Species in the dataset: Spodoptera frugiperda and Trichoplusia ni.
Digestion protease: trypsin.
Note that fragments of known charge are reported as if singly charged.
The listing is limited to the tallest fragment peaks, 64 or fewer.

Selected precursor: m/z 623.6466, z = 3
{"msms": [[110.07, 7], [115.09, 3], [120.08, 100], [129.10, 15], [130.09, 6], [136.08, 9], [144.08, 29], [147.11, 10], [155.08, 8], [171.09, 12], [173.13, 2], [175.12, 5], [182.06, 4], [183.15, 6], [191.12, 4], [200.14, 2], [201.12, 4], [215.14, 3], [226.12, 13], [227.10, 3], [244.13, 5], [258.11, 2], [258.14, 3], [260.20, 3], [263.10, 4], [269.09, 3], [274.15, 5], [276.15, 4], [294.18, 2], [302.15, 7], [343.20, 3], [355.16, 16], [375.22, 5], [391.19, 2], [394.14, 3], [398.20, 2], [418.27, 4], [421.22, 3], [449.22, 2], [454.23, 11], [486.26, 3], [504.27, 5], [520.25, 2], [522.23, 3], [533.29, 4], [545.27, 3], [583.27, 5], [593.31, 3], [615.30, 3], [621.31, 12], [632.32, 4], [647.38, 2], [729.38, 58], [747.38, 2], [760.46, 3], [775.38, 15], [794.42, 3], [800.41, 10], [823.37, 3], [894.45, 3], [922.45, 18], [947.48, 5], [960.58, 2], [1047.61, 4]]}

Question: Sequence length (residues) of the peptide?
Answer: It contains 16 residues.

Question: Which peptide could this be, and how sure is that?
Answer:
- KDFMVPGFFAPQEVEK | 99%

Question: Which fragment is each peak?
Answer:
- 120.08: Imm-F
- 129.10: y1-H2O+
- 130.09: y1-NH3+
- 147.11: y1+
- 155.08: int(PG)
- 226.12: b2-H2O+
- 227.10: b2-NH3+
- 244.13: b2+
- 258.11: int(QE)
- 258.14: y2-H2O+
- 263.10: int(DF)
- 276.15: y2+
- 302.15: b5-H2O++
- 355.16: int(PQE)
- 375.22: y3+
- 391.19: b3+
- 394.14: int(DFM)
- 449.22: int(PGFF)
- 454.23: int(PQEV)
- 486.26: y4-H2O+
- 504.27: y4+
- 522.23: b4+
- 583.27: int(PQEVE)
- 593.31: a5+
- 615.30: y5-NH3+
- 621.31: b5+
- 632.32: y5+
- 729.38: y6+
- 747.38: a7+
- 775.38: b7+
- 800.41: y7+
- 894.45: a8+
- 922.45: b8+
- 947.48: y8+